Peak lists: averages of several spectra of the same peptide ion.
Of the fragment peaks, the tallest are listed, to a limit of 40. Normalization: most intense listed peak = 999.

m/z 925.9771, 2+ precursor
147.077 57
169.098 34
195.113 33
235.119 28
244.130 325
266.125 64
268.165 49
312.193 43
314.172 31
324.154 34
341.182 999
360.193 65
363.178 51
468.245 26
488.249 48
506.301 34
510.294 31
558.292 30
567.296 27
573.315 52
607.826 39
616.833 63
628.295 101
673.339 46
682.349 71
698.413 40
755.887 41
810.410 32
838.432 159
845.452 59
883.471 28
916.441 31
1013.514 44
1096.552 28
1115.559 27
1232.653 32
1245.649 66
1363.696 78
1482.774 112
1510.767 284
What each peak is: [(506.301, "y4"), (845.452, "y7 +PQN"), (169.098, "b2 +AP"), (268.165, "b3 +V"), (510.294, "b5 +IE"), (673.339, "b12(2+)")]
Sequence: APVIEMIN[Deamidated]HPQNPYVK
Confidence in the match: 0.90
Elemental formula: C84H131N21O24S; Protein: Cyclic di-GMP-binding protein (bcsB, P37652); Taxon: Escherichia coli; Order taken from the database: A1-P2, I4-E5, M6-H9, P10-N12, P13-K16

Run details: The analysed material came from Escherichia coli. Tandem mass spectra were obtained by HCD.